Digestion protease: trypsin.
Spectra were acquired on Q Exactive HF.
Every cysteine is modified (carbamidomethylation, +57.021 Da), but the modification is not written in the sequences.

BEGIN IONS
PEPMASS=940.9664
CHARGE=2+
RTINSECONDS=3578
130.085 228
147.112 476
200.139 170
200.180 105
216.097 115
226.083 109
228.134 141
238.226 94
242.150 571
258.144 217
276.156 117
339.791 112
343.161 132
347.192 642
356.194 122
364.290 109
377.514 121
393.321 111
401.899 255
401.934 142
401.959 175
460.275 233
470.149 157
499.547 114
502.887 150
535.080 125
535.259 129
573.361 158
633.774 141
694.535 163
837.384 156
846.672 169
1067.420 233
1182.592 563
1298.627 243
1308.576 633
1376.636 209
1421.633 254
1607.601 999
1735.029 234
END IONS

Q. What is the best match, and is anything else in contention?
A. LQNEVDHLEDDLLAEK
Reliability: confident, 99%

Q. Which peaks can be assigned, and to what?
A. 130.09 (y1-NH3) | 147.11 (y1) | 242.15 (b2) | 258.14 (y2-H2O) | 276.16 (y2) | 343.16 (internal-NEV) | 347.19 (y3) | 356.19 (b3) | 460.28 (y4) | 573.36 (y5) | 1182.59 (y10) | 1308.58 (b11) | 1421.63 (b12)

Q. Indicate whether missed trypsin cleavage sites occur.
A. Zero.

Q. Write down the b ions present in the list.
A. b2, b3, b11 and b12.

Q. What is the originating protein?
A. Tropomyosin-1 (P42637), residues 249 to 264.